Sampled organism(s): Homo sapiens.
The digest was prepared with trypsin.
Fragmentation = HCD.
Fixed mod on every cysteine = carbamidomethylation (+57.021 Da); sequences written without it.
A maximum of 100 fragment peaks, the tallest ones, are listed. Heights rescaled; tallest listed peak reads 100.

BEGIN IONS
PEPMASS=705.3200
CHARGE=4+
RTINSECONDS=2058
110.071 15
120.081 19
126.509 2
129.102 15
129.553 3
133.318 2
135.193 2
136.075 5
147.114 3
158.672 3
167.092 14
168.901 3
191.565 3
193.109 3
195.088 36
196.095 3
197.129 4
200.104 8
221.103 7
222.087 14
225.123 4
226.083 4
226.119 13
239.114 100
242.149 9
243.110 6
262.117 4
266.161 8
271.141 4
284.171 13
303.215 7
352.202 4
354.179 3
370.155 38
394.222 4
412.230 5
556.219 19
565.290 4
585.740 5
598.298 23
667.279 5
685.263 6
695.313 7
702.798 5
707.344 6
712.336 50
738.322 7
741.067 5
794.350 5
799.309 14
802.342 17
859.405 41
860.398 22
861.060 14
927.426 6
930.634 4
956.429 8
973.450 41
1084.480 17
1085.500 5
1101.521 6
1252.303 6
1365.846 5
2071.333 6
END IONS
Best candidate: THMADENKNEYAAQLQNFNGEQHK isolated at M+1
Certainty: fairly high
PTMs: none; Explained intensity: 75%; Protein's organism: Homo sapiens; Stretches of unproven order: T1-H2, K8-E10
Assignments: 147.11 = y1, 284.17 = y2, 412.23 = y3, 271.14 = y4²⁺, 598.30 = y5, 200.10 = y5³⁺, 712.34 = y6, 859.41 = y7, 973.45 = y8, 1101.52 = y9, 707.34 = y12²⁺, 860.40 = y22³⁺, 239.11 = b2, 370.16 = b3, 221.10 = b4²⁺, 556.22 = b5, 685.26 = b6, 799.31 = b7, 585.74 = b10²⁺, 667.28 = b11²⁺, 702.80 = b12²⁺, 738.32 = b13²⁺, 802.34 = b14²⁺, 129.10 = y1-H2O, 266.16 = y2-H2O, 394.22 = y3-H2O, 695.31 = y6-NH3, 956.43 = y8-NH3, 1084.48 = y9-NH3, 242.15 = internal-QL, 243.11 = internal-QN, 262.12 = internal-NF, 110.07 = imm. H, 120.08 = imm. F, 136.08 = imm. Y